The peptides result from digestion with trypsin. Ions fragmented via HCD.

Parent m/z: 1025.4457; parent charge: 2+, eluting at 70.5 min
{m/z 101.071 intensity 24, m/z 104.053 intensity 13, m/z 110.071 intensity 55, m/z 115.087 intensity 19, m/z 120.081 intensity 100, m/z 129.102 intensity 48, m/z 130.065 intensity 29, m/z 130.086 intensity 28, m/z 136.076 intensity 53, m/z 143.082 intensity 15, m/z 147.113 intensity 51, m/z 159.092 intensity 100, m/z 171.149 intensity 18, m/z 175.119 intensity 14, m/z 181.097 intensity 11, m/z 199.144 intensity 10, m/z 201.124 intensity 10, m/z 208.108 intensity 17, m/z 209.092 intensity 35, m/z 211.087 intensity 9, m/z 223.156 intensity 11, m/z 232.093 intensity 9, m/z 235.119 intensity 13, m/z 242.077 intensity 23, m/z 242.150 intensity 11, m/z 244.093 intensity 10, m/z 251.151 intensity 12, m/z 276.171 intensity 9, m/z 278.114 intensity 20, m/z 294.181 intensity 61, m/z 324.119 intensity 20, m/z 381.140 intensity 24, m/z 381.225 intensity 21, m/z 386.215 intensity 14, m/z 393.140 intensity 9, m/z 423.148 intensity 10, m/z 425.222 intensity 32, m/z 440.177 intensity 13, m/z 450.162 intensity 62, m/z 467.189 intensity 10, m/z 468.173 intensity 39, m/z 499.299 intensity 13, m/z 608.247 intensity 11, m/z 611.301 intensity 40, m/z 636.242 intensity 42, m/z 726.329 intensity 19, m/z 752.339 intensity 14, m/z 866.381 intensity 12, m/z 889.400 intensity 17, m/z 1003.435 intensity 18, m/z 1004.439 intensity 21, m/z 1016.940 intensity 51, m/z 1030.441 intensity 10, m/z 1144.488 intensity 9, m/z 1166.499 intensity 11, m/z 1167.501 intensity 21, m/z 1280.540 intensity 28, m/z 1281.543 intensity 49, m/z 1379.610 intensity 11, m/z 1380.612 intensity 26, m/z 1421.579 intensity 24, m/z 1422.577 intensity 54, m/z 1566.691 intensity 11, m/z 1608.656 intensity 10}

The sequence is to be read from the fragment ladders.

The precursor at m/z 1025.4457 with charge 2+ has a neutral mass of 2048.877 Da.

The y-ion series, read from the C-terminus, with a start of 19.018 (water plus a proton):
y1 147.113: +128.095 = K
y2 294.181: +147.068 = F
y3 425.222: +131.041 = M
y4 611.301: +186.079 = W
y5 726.329: +115.028 = D
y6 889.400: +163.071 = Y
y7 1003.435: +114.035 = N
y8 1166.499: +163.064 = Y
y9 1280.540: +114.041 = N
y10 1379.610: +99.070 = V
Remainder from the last y ion to MH+: 670.27 = a stretch of undetermined residues

Result: [670.27 Da]VNYNYDWMFK, incomplete where a mass is shown.

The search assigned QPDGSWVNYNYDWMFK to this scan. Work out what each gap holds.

670.27 Da is QPDGSW, whose residues add up to 670.271.
The peptide's calculated mass is 2048.873 Da.

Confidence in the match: 99%
Marked peaks: a1 = 101.071, Imm-M = 104.053, Imm-F = 120.081, y1-H2O = 129.102, y1-NH3 = 130.086, Imm-Y = 136.076, y1 = 147.113, Imm-W = 159.092, b2-H2O = 208.108, b2-NH3 = 209.092, y2-H2O = 276.171, internal NY = 278.114, y2 = 294.181, b3-NH3 = 324.119, b4-NH3 = 381.140, internal NYD = 393.140, y3 = 425.222, b5-H2O = 467.189, b5-NH3 = 468.173, y4 = 611.301, y5 = 726.329, b7-H2O = 752.339, b8-H2O = 866.381, y6 = 889.400, y7 = 1003.435, y7 13C = 1004.439, p-NH3^2 = 1016.940, y8 = 1166.499, y9 = 1280.540, y10 = 1379.610, b12-H2O = 1421.579